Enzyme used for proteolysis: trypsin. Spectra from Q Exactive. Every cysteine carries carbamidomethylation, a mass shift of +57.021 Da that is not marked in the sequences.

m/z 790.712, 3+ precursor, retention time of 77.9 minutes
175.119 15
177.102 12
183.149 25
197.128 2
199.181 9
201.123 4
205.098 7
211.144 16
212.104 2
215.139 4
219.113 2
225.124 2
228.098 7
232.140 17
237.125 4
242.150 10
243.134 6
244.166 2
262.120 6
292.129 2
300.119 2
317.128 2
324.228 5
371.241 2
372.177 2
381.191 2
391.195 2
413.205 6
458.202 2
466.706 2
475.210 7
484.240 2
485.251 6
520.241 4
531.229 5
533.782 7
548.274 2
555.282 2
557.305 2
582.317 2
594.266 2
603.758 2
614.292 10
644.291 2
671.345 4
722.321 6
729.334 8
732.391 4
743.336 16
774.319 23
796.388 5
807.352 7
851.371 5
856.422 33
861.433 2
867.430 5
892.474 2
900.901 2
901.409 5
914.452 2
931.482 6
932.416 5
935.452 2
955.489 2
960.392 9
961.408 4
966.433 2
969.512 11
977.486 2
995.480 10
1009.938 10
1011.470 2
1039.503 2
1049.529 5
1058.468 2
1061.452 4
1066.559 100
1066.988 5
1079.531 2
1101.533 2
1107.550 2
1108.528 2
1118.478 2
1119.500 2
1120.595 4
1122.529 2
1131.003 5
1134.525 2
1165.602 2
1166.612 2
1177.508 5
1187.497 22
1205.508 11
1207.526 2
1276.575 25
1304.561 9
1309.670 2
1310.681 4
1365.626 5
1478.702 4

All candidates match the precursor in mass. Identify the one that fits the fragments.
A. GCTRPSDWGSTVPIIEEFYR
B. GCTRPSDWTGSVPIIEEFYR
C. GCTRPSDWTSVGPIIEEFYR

(B)
Count the b and y ions that match: 15 for A, 18 for B and 16 for C.

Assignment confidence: confident
Fragment matches: 1066.559 [y8+]; 856.422 [y6+]; 183.149 [int(PI-CO)]; 1276.575 [a12+]; 774.319 [b7+]; 1187.497 [b11-H2O+]; 211.144 [int(PI)]; 743.336 [y5+]; 175.119 [y1+]; 969.512 [y7+]; 1205.508 [b11+]; 614.292 [y4+]; 960.392 [b8+]; 1304.561 [b12+]; 475.210 [b4+]; 533.782 [y8++]; 243.134 [int(IE)]; 485.251 [y3+]; 324.228 [int(PII)]; 1177.508 [a11+]; 1049.529 [y8-NH3+]; 531.229 [b9++]; 215.139 [int(IE-CO)]; 1061.452 [b9+]; 372.177 [y5++]; 197.128 [int(VP)]; 1118.478 [b10+]; 225.124 [int(IE-H2O)]; 582.317 [int(PIIEE)]; 1309.670 [y11+]; 300.119 [int(PSD)]